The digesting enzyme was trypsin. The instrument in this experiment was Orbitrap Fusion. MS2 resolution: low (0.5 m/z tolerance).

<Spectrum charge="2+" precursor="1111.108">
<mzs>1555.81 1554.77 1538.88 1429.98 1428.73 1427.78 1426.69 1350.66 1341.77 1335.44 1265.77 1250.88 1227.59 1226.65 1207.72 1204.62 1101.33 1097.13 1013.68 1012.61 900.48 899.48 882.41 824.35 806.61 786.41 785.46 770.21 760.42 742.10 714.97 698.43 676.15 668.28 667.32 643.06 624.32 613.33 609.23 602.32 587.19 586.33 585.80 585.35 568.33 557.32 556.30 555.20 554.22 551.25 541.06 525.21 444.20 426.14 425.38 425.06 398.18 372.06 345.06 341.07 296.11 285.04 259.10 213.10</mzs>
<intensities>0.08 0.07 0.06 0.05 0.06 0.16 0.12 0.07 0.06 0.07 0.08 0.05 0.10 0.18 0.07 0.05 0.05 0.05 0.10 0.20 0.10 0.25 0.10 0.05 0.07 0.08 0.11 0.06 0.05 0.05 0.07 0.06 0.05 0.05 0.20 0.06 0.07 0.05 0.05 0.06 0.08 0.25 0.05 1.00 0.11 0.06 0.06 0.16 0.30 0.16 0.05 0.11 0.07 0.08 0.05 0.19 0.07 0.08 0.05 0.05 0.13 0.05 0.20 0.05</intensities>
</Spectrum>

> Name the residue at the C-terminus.
Arginine [R].

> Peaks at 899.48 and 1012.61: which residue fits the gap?
They sit 113.13 apart, and that matches leucine or isoleucine (L/I) (residue mass 113.08).

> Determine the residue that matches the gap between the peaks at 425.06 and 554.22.
For a gap of 129.16, the match is glutamate (E), with residue mass 129.04.

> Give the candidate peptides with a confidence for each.
(pyro)-QALEEIQSLDVINSIPSILR (0.99)

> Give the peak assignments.
mz,ion
585.35,y_5
698.43,y_6
785.46,y_7
899.48,y_8
1012.61,y_9
1226.65,y_11
1426.69,y_13
1554.77,y_14
296.11,b_3
425.06,b_4
554.22,b_5
667.32,b_6
882.41,b_8
568.33,y_5-NH3
668.28,b_6 isotope
900.48,y_8 isotope
1013.68,y_9 isotope
1227.59,y_11 isotope
1555.81,y_14 isotope